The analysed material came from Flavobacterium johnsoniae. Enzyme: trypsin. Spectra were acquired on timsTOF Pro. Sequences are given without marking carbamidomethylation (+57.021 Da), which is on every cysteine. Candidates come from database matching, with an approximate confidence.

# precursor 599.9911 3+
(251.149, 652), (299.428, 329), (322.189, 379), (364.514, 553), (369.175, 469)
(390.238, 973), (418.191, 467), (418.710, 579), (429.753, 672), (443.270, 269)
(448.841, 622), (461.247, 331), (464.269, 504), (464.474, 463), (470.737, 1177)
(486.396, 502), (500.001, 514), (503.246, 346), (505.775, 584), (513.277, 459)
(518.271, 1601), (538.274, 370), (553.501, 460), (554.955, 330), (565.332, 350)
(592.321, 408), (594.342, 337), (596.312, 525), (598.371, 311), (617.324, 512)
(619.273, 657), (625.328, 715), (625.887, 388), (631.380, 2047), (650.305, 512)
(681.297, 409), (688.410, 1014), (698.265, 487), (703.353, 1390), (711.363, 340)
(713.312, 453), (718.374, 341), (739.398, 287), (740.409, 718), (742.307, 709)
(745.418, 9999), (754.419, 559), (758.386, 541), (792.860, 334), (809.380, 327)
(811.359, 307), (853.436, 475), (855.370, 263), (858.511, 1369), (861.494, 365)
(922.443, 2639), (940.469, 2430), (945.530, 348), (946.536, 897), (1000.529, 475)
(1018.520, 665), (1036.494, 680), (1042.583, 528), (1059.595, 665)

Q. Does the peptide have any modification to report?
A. None to report.

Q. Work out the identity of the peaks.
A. 390.238 (y4) | 631.380 (y6) | 688.410 (y7) | 745.418 (y8) | 858.511 (y9) | 429.753 (y9²⁺) | 945.530 (y10) | 1059.595 (y11) | 251.149 (b2) | 464.269 (b4) | 592.321 (b5) | 739.398 (b6) | 853.436 (b7) | 940.469 (b8) | 470.737 (b8²⁺) | 418.710 (b7-NH3²⁺) | 922.443 (b8-H2O) | 518.271 (b9-H2O²⁺)

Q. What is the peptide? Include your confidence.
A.
1. IHVNQFNSIGGIQSGVK: confident

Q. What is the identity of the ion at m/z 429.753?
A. Peak at m/z 429.753, assigned y9²⁺: the last 9 residues (IGGIQSGVK), charge 2+.

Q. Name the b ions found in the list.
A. b2, b4, b5, b6, b7 and b8.

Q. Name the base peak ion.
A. It is y8 at m/z 745.418: the last 8 residues (GGIQSGVK), charge 1+.